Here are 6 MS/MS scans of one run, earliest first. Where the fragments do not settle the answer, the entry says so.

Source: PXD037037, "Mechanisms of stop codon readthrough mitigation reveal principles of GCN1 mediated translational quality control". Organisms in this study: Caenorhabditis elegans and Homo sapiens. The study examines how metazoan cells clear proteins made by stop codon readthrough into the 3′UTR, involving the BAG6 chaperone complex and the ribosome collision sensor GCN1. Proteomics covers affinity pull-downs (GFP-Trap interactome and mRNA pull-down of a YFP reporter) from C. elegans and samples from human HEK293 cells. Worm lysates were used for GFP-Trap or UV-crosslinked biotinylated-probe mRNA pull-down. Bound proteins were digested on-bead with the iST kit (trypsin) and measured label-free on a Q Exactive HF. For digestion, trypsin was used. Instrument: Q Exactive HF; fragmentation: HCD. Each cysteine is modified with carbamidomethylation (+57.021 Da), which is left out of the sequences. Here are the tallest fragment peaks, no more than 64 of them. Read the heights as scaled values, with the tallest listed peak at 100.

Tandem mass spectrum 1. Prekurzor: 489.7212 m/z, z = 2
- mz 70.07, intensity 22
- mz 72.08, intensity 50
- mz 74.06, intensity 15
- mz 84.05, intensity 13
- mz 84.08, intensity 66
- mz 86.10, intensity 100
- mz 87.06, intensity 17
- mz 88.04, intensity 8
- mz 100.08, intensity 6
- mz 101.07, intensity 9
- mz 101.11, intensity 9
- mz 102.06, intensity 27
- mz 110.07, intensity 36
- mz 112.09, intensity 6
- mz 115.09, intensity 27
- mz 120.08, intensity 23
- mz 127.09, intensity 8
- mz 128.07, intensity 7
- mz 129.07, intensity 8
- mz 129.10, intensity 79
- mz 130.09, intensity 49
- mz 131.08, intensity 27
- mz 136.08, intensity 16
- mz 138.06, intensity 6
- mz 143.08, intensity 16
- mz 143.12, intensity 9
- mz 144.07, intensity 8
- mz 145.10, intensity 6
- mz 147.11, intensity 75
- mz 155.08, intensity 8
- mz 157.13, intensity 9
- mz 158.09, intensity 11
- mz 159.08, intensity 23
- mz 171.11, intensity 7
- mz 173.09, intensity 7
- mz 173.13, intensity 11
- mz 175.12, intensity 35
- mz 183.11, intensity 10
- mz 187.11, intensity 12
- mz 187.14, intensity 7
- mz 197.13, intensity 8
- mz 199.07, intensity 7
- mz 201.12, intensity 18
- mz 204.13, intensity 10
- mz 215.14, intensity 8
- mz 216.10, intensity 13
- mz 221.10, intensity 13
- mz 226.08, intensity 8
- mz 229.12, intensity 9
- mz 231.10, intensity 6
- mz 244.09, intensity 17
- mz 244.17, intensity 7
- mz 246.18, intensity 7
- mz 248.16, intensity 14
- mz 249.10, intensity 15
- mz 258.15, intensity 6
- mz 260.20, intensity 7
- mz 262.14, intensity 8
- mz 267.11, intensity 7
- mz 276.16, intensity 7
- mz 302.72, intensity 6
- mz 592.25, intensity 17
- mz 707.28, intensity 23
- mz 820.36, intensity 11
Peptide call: SALDCAGER
Match confidence: 0.65
Also possible: none of these, probability 0.35
Explained peaks:
- mz 70.07, intensity 22, id unassigned
- mz 72.08, intensity 50, id unassigned
- mz 74.06, intensity 15, id unassigned
- mz 84.05, intensity 13, id immonium E-H2O
- mz 84.08, intensity 66, id unassigned
- mz 86.10, intensity 100, id immonium L/I
- mz 87.06, intensity 17, id unassigned
- mz 88.04, intensity 8, id immonium D
- mz 100.08, intensity 6, id unassigned
- mz 101.07, intensity 9, id unassigned
- mz 101.11, intensity 9, id unassigned
- mz 102.06, intensity 27, id immonium E
- mz 110.07, intensity 36, id unassigned
- mz 112.09, intensity 6, id immonium R-NH3
- mz 115.09, intensity 27, id unassigned
- mz 120.08, intensity 23, id unassigned
- mz 127.09, intensity 8, id unassigned
- mz 128.07, intensity 7, id unassigned
- mz 129.07, intensity 8, id unassigned
- mz 129.10, intensity 79, id unassigned
- mz 130.09, intensity 49, id unassigned
- mz 131.08, intensity 27, id a2
- mz 136.08, intensity 16, id unassigned
- mz 138.06, intensity 6, id unassigned
- mz 143.08, intensity 16, id unassigned
- mz 143.12, intensity 9, id unassigned
- mz 144.07, intensity 8, id unassigned
- mz 145.10, intensity 6, id unassigned
- mz 147.11, intensity 75, id unassigned
- mz 155.08, intensity 8, id unassigned
- mz 157.13, intensity 9, id unassigned
- mz 158.09, intensity 11, id y1-NH3
- mz 159.08, intensity 23, id b2
- mz 171.11, intensity 7, id unassigned
- mz 173.09, intensity 7, id unassigned
- mz 173.13, intensity 11, id unassigned
- mz 175.12, intensity 35, id y1
- mz 183.11, intensity 10, id unassigned
- mz 187.11, intensity 12, id unassigned
- mz 187.14, intensity 7, id unassigned
- mz 197.13, intensity 8, id unassigned
- mz 199.07, intensity 7, id unassigned
- mz 201.12, intensity 18, id unassigned
- mz 204.13, intensity 10, id unassigned
- mz 215.14, intensity 8, id unassigned
- mz 216.10, intensity 13, id unassigned
- mz 221.10, intensity 13, id unassigned
- mz 226.08, intensity 8, id unassigned
- mz 229.12, intensity 9, id unassigned
- mz 231.10, intensity 6, id unassigned
- mz 244.09, intensity 17, id unassigned
- mz 244.17, intensity 7, id a3
- mz 246.18, intensity 7, id unassigned
- mz 248.16, intensity 14, id unassigned
- mz 249.10, intensity 15, id unassigned
- mz 258.15, intensity 6, id unassigned
- mz 260.20, intensity 7, id unassigned
- mz 262.14, intensity 8, id unassigned
- mz 267.11, intensity 7, id unassigned
- mz 276.16, intensity 7, id unassigned
- mz 302.72, intensity 6, id unassigned
- mz 592.25, intensity 17, id y5
- mz 707.28, intensity 23, id y6
- mz 820.36, intensity 11, id y7

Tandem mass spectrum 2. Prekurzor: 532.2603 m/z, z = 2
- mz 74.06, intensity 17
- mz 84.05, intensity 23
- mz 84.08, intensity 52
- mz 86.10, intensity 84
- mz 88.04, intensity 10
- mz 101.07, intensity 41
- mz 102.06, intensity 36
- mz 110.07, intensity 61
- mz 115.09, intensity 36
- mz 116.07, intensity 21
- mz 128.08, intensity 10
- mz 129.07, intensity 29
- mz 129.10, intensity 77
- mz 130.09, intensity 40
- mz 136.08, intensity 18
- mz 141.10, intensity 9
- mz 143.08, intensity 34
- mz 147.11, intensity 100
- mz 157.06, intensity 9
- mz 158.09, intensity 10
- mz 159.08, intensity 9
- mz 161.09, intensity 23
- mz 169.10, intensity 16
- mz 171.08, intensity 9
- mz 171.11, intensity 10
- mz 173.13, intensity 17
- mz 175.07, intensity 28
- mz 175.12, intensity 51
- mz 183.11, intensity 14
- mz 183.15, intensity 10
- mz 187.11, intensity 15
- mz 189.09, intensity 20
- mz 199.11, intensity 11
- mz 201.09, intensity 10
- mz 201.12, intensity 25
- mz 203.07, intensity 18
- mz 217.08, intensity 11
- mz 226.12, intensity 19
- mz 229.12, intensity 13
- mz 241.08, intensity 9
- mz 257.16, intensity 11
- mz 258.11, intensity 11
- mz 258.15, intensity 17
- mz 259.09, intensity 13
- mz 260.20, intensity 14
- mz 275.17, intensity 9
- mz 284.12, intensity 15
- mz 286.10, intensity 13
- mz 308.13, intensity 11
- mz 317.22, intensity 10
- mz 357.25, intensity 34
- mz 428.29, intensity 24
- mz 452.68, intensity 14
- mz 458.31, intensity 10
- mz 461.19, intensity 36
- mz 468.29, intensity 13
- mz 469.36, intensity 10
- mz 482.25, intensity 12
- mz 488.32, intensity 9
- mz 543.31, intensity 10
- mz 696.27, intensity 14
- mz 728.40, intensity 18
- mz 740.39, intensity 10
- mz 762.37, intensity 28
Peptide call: STM(+15.99)NADAPLK
Match confidence: 0.95
Also possible: none
Chemical formula: C43H74N12O17S
Precursor error: +4.2 ppm
From protein: EF-hand domain-containing protein (CELE_W09G12.7, O45198)
Location: 64-73
Species: Caenorhabditis elegans
Order taken from the database: S1-T2, N4-A5
Explained peaks:
- mz 74.06, intensity 17, id immonium T
- mz 84.05, intensity 23, id unassigned
- mz 84.08, intensity 52, id immonium K-NH3
- mz 86.10, intensity 84, id immonium L/I
- mz 88.04, intensity 10, id immonium D
- mz 101.07, intensity 41, id unassigned
- mz 102.06, intensity 36, id unassigned
- mz 110.07, intensity 61, id unassigned
- mz 115.09, intensity 36, id unassigned
- mz 116.07, intensity 21, id unassigned
- mz 128.08, intensity 10, id unassigned
- mz 129.07, intensity 29, id unassigned
- mz 129.10, intensity 77, id y1-H2O
- mz 130.09, intensity 40, id y1-NH3
- mz 136.08, intensity 18, id unassigned
- mz 141.10, intensity 9, id unassigned
- mz 143.08, intensity 34, id unassigned
- mz 147.11, intensity 100, id y1
- mz 157.06, intensity 9, id unassigned
- mz 158.09, intensity 10, id unassigned
- mz 159.08, intensity 9, id unassigned
- mz 161.09, intensity 23, id a2
- mz 169.10, intensity 16, id unassigned
- mz 171.08, intensity 9, id b2-H2O
- mz 171.11, intensity 10, id unassigned
- mz 173.13, intensity 17, id unassigned
- mz 175.07, intensity 28, id unassigned
- mz 175.12, intensity 51, id unassigned
- mz 183.11, intensity 14, id unassigned
- mz 183.15, intensity 10, id unassigned
- mz 187.11, intensity 15, id unassigned
- mz 189.09, intensity 20, id b2
- mz 199.11, intensity 11, id unassigned
- mz 201.09, intensity 10, id unassigned
- mz 201.12, intensity 25, id unassigned
- mz 203.07, intensity 18, id unassigned
- mz 217.08, intensity 11, id unassigned
- mz 226.12, intensity 19, id unassigned
- mz 229.12, intensity 13, id unassigned
- mz 241.08, intensity 9, id unassigned
- mz 257.16, intensity 11, id unassigned
- mz 258.11, intensity 11, id internal ADA
- mz 258.15, intensity 17, id unassigned
- mz 259.09, intensity 13, id unassigned
- mz 260.20, intensity 14, id y2
- mz 275.17, intensity 9, id unassigned
- mz 284.12, intensity 15, id internal DAP
- mz 286.10, intensity 13, id unassigned
- mz 308.13, intensity 11, id a3
- mz 317.22, intensity 10, id unassigned
- mz 357.25, intensity 34, id y3
- mz 428.29, intensity 24, id y4
- mz 452.68, intensity 14, id unassigned
- mz 458.31, intensity 10, id unassigned
- mz 461.19, intensity 36, id unassigned
- mz 468.29, intensity 13, id unassigned
- mz 469.36, intensity 10, id unassigned
- mz 482.25, intensity 12, id unassigned
- mz 488.32, intensity 9, id unassigned
- mz 543.31, intensity 10, id y5
- mz 696.27, intensity 14, id unassigned
- mz 728.40, intensity 18, id y7
- mz 740.39, intensity 10, id unassigned
- mz 762.37, intensity 28, id unassigned

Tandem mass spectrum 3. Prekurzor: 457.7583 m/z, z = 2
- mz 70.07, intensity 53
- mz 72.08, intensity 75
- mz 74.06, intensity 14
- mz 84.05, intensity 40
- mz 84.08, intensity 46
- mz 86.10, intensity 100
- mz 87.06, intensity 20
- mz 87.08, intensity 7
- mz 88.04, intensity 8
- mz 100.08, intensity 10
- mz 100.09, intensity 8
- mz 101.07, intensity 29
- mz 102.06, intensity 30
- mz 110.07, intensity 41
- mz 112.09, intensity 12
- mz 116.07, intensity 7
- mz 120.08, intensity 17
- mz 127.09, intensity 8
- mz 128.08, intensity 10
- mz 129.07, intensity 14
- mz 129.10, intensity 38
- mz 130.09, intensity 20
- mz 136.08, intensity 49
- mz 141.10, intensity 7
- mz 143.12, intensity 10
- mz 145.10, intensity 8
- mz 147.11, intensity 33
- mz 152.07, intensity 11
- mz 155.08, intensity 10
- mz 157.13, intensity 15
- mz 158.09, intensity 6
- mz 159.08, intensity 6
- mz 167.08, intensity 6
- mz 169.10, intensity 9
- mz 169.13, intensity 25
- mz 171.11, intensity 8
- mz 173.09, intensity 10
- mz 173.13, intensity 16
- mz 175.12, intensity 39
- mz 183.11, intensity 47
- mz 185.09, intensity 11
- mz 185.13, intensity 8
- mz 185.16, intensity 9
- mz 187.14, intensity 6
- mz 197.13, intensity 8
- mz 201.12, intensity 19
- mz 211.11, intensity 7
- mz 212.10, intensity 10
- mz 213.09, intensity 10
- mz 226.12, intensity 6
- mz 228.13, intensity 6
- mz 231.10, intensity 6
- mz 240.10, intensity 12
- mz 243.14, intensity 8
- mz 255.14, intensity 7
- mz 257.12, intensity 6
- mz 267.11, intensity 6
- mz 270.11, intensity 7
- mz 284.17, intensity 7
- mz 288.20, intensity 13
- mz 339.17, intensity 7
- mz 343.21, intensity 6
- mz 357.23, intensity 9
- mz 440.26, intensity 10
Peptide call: unassigned

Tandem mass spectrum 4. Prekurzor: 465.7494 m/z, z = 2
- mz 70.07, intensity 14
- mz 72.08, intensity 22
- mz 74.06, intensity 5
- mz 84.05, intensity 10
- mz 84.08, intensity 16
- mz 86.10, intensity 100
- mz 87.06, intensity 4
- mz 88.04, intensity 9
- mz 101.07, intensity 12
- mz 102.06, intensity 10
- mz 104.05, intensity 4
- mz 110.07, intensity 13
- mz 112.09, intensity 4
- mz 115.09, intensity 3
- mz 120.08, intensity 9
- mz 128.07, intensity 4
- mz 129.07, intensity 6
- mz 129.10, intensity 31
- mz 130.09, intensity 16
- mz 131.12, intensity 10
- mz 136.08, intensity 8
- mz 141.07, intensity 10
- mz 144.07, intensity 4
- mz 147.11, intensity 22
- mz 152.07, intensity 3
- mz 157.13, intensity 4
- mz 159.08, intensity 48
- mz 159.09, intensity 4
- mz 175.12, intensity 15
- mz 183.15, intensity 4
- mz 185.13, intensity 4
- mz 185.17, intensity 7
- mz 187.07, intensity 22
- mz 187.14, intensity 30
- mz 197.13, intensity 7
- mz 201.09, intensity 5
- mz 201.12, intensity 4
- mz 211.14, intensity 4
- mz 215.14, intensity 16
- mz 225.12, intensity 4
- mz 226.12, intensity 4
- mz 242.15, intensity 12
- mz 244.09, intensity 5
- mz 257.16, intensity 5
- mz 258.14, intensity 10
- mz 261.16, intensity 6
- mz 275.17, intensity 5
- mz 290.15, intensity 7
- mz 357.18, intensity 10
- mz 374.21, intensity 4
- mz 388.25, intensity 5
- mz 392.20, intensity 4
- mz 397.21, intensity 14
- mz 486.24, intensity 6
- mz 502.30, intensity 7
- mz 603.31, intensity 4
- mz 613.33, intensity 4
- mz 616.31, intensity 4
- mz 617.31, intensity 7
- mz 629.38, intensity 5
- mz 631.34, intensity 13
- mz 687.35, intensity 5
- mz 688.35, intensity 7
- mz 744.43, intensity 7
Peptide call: DALENLQK
Match confidence: 0.98
Also possible: none
Chemical formula: C39H67N11O15
Precursor error: +2.6 ppm
From protein: Myelin regulatory factor homolog 2 (myrf-2, D9PTN5)
Location: 575-582
Species: Caenorhabditis elegans
Order taken from the database: D1-A2
Explained peaks:
- mz 70.07, intensity 14, id unassigned
- mz 72.08, intensity 22, id unassigned
- mz 74.06, intensity 5, id unassigned
- mz 84.05, intensity 10, id immonium E-H2O
- mz 84.08, intensity 16, id immonium K-NH3
- mz 86.10, intensity 100, id immonium L/I
- mz 87.06, intensity 4, id immonium N
- mz 88.04, intensity 9, id a1
- mz 101.07, intensity 12, id immonium Q
- mz 102.06, intensity 10, id immonium E
- mz 104.05, intensity 4, id unassigned
- mz 110.07, intensity 13, id unassigned
- mz 112.09, intensity 4, id unassigned
- mz 115.09, intensity 3, id unassigned
- mz 120.08, intensity 9, id unassigned
- mz 128.07, intensity 4, id unassigned
- mz 129.07, intensity 6, id unassigned
- mz 129.10, intensity 31, id y1-H2O
- mz 130.09, intensity 16, id y1-NH3
- mz 131.12, intensity 10, id unassigned
- mz 136.08, intensity 8, id unassigned
- mz 141.07, intensity 10, id unassigned
- mz 144.07, intensity 4, id unassigned
- mz 147.11, intensity 22, id y1
- mz 152.07, intensity 3, id unassigned
- mz 157.13, intensity 4, id unassigned
- mz 159.08, intensity 48, id a2
- mz 159.09, intensity 4, id unassigned
- mz 175.12, intensity 15, id unassigned
- mz 183.15, intensity 4, id unassigned
- mz 185.13, intensity 4, id unassigned
- mz 185.17, intensity 7, id unassigned
- mz 187.07, intensity 22, id b2
- mz 187.14, intensity 30, id unassigned
- mz 197.13, intensity 7, id unassigned
- mz 201.09, intensity 5, id unassigned
- mz 201.12, intensity 4, id unassigned
- mz 211.14, intensity 4, id unassigned
- mz 215.14, intensity 16, id unassigned
- mz 225.12, intensity 4, id unassigned
- mz 226.12, intensity 4, id unassigned
- mz 242.15, intensity 12, id unassigned
- mz 244.09, intensity 5, id unassigned
- mz 257.16, intensity 5, id y2-H2O
- mz 258.14, intensity 10, id y2-NH3
- mz 261.16, intensity 6, id unassigned
- mz 275.17, intensity 5, id y2
- mz 290.15, intensity 7, id unassigned
- mz 357.18, intensity 10, id internal LEN
- mz 374.21, intensity 4, id unassigned
- mz 388.25, intensity 5, id y3
- mz 392.20, intensity 4, id unassigned
- mz 397.21, intensity 14, id unassigned
- mz 486.24, intensity 6, id unassigned
- mz 502.30, intensity 7, id y4
- mz 603.31, intensity 4, id unassigned
- mz 613.33, intensity 4, id y5-H2O
- mz 616.31, intensity 4, id unassigned
- mz 617.31, intensity 7, id unassigned
- mz 629.38, intensity 5, id unassigned
- mz 631.34, intensity 13, id y5
- mz 687.35, intensity 5, id unassigned
- mz 688.35, intensity 7, id unassigned
- mz 744.43, intensity 7, id y6

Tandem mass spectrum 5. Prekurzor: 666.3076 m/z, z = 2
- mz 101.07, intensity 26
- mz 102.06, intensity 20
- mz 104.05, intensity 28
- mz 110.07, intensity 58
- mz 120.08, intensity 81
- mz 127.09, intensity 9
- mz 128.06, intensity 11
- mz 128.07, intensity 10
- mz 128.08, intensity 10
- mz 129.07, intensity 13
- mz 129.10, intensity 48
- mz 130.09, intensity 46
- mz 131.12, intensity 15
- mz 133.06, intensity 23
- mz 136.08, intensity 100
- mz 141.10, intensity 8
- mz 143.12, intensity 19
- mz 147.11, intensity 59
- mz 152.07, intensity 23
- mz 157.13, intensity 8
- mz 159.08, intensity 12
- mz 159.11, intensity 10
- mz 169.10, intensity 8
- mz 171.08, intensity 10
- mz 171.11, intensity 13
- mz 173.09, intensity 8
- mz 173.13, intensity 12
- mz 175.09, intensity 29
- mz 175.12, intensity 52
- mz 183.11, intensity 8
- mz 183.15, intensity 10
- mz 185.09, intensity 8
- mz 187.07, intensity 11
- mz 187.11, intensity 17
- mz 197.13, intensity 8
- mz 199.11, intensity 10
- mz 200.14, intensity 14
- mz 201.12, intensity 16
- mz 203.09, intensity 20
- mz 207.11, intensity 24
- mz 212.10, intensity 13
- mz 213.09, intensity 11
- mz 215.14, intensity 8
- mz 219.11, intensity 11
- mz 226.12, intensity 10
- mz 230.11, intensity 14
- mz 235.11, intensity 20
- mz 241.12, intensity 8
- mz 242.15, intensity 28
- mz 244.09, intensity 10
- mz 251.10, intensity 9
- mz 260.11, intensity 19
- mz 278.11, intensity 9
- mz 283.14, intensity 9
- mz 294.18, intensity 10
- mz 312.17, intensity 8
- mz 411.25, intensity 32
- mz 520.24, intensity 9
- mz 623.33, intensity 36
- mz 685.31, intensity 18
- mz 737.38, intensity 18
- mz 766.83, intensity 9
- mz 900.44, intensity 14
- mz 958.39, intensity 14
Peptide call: no confident match

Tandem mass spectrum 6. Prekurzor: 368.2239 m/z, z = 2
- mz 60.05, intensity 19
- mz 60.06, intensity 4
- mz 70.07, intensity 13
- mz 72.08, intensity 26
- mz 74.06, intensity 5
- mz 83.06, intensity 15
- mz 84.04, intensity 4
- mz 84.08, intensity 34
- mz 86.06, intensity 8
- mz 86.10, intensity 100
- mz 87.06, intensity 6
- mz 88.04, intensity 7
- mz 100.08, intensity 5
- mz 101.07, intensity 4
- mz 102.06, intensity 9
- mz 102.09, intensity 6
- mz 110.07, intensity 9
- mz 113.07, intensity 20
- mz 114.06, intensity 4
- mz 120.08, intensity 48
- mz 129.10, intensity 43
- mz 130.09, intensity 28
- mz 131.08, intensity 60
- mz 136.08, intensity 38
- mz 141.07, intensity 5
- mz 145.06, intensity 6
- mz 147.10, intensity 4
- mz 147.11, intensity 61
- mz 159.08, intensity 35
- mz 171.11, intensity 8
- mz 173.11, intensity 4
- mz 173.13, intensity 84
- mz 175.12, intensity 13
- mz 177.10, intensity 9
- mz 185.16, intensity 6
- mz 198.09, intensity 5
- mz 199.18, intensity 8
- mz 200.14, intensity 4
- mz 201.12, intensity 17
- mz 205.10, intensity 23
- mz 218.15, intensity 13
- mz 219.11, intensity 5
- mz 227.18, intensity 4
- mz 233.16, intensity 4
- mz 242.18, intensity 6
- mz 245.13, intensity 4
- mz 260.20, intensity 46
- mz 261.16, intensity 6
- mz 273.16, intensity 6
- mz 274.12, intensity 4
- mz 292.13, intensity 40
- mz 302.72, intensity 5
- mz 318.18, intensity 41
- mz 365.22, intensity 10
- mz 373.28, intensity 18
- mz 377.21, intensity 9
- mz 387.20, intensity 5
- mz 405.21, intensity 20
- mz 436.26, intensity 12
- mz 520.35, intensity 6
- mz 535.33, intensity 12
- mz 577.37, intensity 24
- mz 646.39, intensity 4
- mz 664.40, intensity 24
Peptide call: ASGFLLK
Match confidence: 0.98
Also possible: none
Chemical formula: C35H58N8O9
Precursor error: +0.8 ppm
From protein: Probable phosphoglycerate kinase (pgk-1, P91427)
Location: 184-190
Species: Caenorhabditis elegans
Order taken from the database: none
Explained peaks:
- mz 60.05, intensity 19, id immonium S
- mz 60.06, intensity 4, id unassigned
- mz 70.07, intensity 13, id unassigned
- mz 72.08, intensity 26, id unassigned
- mz 74.06, intensity 5, id unassigned
- mz 83.06, intensity 15, id unassigned
- mz 84.04, intensity 4, id unassigned
- mz 84.08, intensity 34, id immonium K-NH3
- mz 86.06, intensity 8, id unassigned
- mz 86.10, intensity 100, id immonium L/I
- mz 87.06, intensity 6, id unassigned
- mz 88.04, intensity 7, id unassigned
- mz 100.08, intensity 5, id unassigned
- mz 101.07, intensity 4, id unassigned
- mz 102.06, intensity 9, id unassigned
- mz 102.09, intensity 6, id unassigned
- mz 110.07, intensity 9, id unassigned
- mz 113.07, intensity 20, id unassigned
- mz 114.06, intensity 4, id unassigned
- mz 120.08, intensity 48, id immonium F
- mz 129.10, intensity 43, id y1-H2O
- mz 130.09, intensity 28, id y1-NH3
- mz 131.08, intensity 60, id a2
- mz 136.08, intensity 38, id unassigned
- mz 141.07, intensity 5, id b2-H2O
- mz 145.06, intensity 6, id internal SG
- mz 147.10, intensity 4, id unassigned
- mz 147.11, intensity 61, id y1
- mz 159.08, intensity 35, id b2
- mz 171.11, intensity 8, id unassigned
- mz 173.11, intensity 4, id unassigned
- mz 173.13, intensity 84, id unassigned
- mz 175.12, intensity 13, id unassigned
- mz 177.10, intensity 9, id internal GF-CO
- mz 185.16, intensity 6, id unassigned
- mz 198.09, intensity 5, id b3-H2O
- mz 199.18, intensity 8, id internal LL-CO
- mz 200.14, intensity 4, id unassigned
- mz 201.12, intensity 17, id unassigned
- mz 205.10, intensity 23, id internal GF
- mz 218.15, intensity 13, id unassigned
- mz 219.11, intensity 5, id unassigned
- mz 227.18, intensity 4, id internal LL
- mz 233.16, intensity 4, id internal FL-CO
- mz 242.18, intensity 6, id y2-H2O
- mz 245.13, intensity 4, id unassigned
- mz 260.20, intensity 46, id y2
- mz 261.16, intensity 6, id internal FL
- mz 273.16, intensity 6, id unassigned
- mz 274.12, intensity 4, id internal SGF-H2O
- mz 292.13, intensity 40, id internal SGF
- mz 302.72, intensity 5, id unassigned
- mz 318.18, intensity 41, id internal GFL
- mz 365.22, intensity 10, id unassigned
- mz 373.28, intensity 18, id y3
- mz 377.21, intensity 9, id unassigned
- mz 387.20, intensity 5, id unassigned
- mz 405.21, intensity 20, id internal SGFL
- mz 436.26, intensity 12, id unassigned
- mz 520.35, intensity 6, id y4
- mz 535.33, intensity 12, id unassigned
- mz 577.37, intensity 24, id y5
- mz 646.39, intensity 4, id y6-H2O
- mz 664.40, intensity 24, id y6